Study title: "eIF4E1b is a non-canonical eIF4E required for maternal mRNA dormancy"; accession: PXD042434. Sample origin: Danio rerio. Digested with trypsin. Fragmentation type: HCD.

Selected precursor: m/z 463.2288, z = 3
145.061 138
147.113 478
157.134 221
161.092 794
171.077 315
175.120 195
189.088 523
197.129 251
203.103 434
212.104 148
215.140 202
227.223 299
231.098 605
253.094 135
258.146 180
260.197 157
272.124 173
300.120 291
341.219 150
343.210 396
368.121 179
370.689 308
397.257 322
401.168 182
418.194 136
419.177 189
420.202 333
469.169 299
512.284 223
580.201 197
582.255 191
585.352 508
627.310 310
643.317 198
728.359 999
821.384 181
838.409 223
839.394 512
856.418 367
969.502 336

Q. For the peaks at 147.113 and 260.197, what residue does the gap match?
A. A difference of 113.084 is observed; it matches leucine or isoleucine (L/I), residue mass 113.084.

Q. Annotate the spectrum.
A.
| m/z | ion |
|---|---|
| 728.359 | y6 |
| 161.092 | a2 |
| 231.098 | internal TE |
| 189.088 | b2 |
| 839.394 | y7-NH3 |
| 147.113 | y1 |
| 203.103 | internal TE-CO |
| 856.418 | y7 |
| 969.502 | y8 |
| 420.202 | y7-NH3++ |
| 397.257 | y3 |
| 171.077 | b2-H2O |
| 627.310 | y5 |
| 469.169 | internal TDDH |
| 512.284 | y4 |
| 838.409 | y7-H2O |
| 419.177 | b4 |
| 401.168 | b4-H2O |
| 368.121 | internal DDH |
| 272.124 | b3-H2O |
| 260.197 | y2 |
| 253.094 | internal DH |

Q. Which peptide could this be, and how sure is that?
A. TSTEIQTDDHIK [0.99]

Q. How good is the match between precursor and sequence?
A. Using the theoretical m/z of 463.2282, one obtains an error of +1.4 ppm.

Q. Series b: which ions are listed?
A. b2 and b4.

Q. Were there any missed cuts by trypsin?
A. None were missed.

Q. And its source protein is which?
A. Uncharacterized protein isoform X1 (LOC100006764, A0A8M1Q2B3), residues 1070 to 1081.